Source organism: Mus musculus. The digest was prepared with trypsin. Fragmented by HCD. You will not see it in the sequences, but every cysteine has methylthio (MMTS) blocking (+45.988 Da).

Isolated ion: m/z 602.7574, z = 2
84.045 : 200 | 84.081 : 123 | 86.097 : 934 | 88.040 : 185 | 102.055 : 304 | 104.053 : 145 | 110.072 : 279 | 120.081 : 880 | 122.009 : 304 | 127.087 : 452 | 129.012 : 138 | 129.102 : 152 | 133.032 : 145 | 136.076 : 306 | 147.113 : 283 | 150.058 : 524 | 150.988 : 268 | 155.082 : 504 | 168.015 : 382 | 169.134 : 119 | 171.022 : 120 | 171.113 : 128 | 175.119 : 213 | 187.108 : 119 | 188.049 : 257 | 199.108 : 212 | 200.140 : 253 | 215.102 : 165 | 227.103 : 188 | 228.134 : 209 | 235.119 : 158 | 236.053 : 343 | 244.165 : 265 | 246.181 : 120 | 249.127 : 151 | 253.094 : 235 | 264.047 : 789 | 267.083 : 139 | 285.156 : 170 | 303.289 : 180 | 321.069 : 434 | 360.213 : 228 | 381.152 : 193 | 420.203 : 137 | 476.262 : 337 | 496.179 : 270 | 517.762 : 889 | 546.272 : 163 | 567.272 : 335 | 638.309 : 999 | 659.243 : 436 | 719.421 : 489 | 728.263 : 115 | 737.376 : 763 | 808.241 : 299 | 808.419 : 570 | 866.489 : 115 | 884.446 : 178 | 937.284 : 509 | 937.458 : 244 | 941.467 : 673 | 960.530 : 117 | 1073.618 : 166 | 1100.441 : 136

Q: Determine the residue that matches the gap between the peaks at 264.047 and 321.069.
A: The gap amounts to 57.022; the matching residue is glycine (G) at residue mass 57.021.

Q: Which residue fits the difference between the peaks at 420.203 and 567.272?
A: A difference of 147.069 is observed; it matches phenylalanine (F), residue mass 147.068.

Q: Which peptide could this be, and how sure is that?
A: NCGFVAFMNR (confidence 0.99)

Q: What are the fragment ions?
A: 638.31 y5, 120.08 imm(F), 264.05 b2, 737.38 y6, 941.47 y8, 321.07 b3, 236.05 a2, 567.27 y4, 175.12 y1, 884.45 y7, 104.05 imm(M), 420.20 y3

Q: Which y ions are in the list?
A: y1, y3, y4, y5, y6, y7 and y8.

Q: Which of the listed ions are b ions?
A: b2 and b3.

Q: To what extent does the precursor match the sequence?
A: The calculated m/z equals 602.7566; accordingly, the error equals +1.2 ppm.

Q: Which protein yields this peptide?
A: U2 snRNP-associated SURP motif-containing protein (U2surp, Q6NV83), residues 319 to 328.